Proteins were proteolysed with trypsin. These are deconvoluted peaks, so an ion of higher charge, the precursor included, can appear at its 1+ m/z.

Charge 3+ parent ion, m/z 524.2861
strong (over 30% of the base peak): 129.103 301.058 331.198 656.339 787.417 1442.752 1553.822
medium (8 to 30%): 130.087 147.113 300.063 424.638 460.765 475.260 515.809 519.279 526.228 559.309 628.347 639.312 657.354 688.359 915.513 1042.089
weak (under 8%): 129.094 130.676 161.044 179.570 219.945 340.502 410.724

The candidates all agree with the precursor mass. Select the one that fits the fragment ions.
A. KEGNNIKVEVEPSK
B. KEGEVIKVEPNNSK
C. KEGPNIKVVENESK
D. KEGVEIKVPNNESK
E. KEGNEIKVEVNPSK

A, KEGNNIKVEVEPSK. The matched b and y ions number 9 for A, 3 for B, 3 for C, 3 for D and 4 for E.

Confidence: almost certain, 99%
Explained peaks:
  129.103 y1-H2O
  130.087 y1-NH3
  147.113 y1
  331.198 y3
  526.228 b5-NH3
  559.309 y5
  639.312 b6-NH3
  656.339 b6
  657.354 y12++
  688.359 y6
  787.417 y7
  915.513 y8
  1442.752 y13